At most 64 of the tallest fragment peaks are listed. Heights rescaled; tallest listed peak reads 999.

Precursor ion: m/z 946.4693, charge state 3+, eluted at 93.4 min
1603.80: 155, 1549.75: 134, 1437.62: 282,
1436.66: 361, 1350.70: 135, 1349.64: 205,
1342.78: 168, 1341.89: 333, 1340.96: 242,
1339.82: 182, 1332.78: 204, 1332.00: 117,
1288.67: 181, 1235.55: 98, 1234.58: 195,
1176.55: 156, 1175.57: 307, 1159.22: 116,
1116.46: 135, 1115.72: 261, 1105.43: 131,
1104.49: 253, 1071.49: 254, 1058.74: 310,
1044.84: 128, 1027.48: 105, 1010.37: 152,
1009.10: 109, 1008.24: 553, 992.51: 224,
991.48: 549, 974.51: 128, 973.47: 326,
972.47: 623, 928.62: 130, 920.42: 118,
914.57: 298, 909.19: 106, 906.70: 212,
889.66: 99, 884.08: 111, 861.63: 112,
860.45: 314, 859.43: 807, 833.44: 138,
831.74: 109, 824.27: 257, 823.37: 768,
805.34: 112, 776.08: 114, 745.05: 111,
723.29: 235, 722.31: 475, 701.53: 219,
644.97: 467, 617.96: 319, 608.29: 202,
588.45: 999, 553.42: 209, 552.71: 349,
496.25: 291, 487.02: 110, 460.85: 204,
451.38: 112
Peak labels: 608.29 is y5+, 722.31 is y6+, 859.43 is y7+, 972.47 is y8+, 1071.49 is y9+, 1234.58 is y10+, 617.96 is y10++, 1349.64 is y11+, 1436.66 is y12+, 1549.75 is y13+, 1008.24 is y18++, 823.37 is b4+, 920.42 is b5+, 991.48 is b6+, 1104.49 is b7+, 1175.57 is b8+, 588.45 is b8++, 1288.67 is b9+, 644.97 is b9++, 701.53 is b10++, 745.05 is b11++, 1603.80 is b12+, 884.08 is b13++, 1058.74 is b16++, 1115.72 is b17++, 1159.22 is b18++, 1332.00 is b21++, 805.34 is b4-H2O+, 723.29 is y6+ isotope, 824.27 is b4+ isotope, 860.45 is y7+ isotope, 973.47 is y8+ isotope, 992.51 is b6+ isotope, 1105.43 is b7+ isotope, 1176.55 is b8+ isotope, 1235.55 is y10+ isotope, 1350.70 is y11+ isotope, 1437.62 is y12+ isotope
Top candidate: [TMTpro]-NEC[Carbamidomethyl]DPALALLSDYVLHNSNTMR (almost certain, 99%)
Explained intensity: 72% | Backbone bonds with an ion: 16 of 21 | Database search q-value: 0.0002 | Precursor neutral mass: 2836.386 Da | Order not fixed by the main ion series: N1-D4, N19-M21

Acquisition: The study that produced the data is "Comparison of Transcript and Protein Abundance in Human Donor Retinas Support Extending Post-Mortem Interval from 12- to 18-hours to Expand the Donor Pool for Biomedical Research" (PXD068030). Source species: Homo sapiens. Sample details: material: retina (macular punch inferior to fovea); mixed in multiplex: post-mortem interval 12 h and 18 h, 7 donors; fraction: high pH fraction 27% acetonitrile. The proteins underwent trypsin digestion. The fragmentation method was CID, and the measurements were made on Orbitrap Eclipse. Fragment m/z values are accurate only to about 0.5.